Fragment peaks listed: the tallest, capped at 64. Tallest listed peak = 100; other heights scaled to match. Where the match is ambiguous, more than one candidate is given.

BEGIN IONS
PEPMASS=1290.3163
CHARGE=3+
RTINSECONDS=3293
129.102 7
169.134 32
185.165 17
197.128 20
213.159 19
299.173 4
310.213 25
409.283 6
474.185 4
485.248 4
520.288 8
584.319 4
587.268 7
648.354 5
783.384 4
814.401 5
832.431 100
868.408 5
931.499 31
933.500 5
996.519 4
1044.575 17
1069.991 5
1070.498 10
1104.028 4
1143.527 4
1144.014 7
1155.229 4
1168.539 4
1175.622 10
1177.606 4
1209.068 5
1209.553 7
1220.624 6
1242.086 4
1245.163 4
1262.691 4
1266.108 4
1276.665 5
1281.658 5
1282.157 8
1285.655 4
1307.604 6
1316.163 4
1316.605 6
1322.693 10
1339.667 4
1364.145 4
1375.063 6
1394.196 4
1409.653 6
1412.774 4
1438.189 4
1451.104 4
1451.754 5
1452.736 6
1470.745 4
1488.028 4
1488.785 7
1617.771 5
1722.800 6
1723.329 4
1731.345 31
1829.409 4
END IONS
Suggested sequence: VLPVPMMNIINGGAHSDAPIDFQEFMIVPSGAPTFR, probable, 90%
PTMs: none | Monoisotopic mass: 3867.9150 Da | Precursor error: +3.1 ppm | Share of listed intensity explained: 53% | Cleavages seen: 10 of 35 | Protein match: Enolase (eno, B2UQE2) | Position in protein: 143-178 | Species: Akkermansia muciniphila | Stretches of unproven order: V1-L2, P5-E24, P29-S30, G31-A32, P33-R36
Explained peaks:
y_4+	520.29
y_6+	648.35
y_8+	832.43
y_9+	931.50
y_10+	1044.58
y_11+	1175.62
y_12+	1322.69
b_2+	213.16
b_3+	310.21
b_4+	409.28
a_2+	185.17
int(PV-CO)	169.13
int(PV)	197.13
int(PMMN)	474.19
int(PMMNI)	587.27

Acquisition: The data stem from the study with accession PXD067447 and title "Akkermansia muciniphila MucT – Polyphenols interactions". Taxonomy: Akkermansia muciniphila ATCC BAA-835. Experimental condition: strain: MucT (ATCC BAA-835); material: cells; medium: basal medium; treatment: vehicle control; time: 21 h. Protein digestion was performed with trypsin. Fragmentation was carried out by HCD, with Orbitrap Exploris 480 as the instrument.